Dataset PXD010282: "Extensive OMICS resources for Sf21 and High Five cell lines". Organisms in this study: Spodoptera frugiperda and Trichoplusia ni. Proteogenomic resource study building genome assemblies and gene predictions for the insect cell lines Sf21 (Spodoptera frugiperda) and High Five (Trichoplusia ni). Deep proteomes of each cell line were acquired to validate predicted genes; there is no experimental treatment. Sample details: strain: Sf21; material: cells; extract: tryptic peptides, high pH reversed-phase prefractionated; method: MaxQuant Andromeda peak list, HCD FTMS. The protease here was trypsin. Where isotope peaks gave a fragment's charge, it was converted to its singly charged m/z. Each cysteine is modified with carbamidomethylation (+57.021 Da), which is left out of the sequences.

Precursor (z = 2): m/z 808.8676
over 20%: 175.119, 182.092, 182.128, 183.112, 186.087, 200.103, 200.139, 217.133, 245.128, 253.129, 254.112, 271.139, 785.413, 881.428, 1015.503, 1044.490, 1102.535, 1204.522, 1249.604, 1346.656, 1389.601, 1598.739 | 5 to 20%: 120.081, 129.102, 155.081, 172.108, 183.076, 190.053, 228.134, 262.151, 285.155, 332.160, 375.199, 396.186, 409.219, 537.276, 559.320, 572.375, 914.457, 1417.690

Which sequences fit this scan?
QVGQCYACIQFSR
Est. probability: 99%
Close rivals: none found

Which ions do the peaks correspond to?
1389.601 is y11 | 200.139 is a2 | 881.428 is y7 | 175.119 is y1 | 1204.522 is y9 | 1044.490 is y8 | 120.081 is imm F | 285.155 is b3 | 396.186 is b4-NH3 | 409.219 is y3 | 537.276 is y4 | 262.151 is y2 | 228.134 is b2

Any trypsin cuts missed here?
No missed cleavages.

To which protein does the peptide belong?
Eukaryotic translation initiation factor 3 subunit A (LOC118274470, A0A9R0DT39, Spodoptera frugiperda), residues 442 to 454 (other genes whose proteins hold it: 1).

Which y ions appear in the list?
y1, y2, y3, y4, y7, y8, y9 and y11.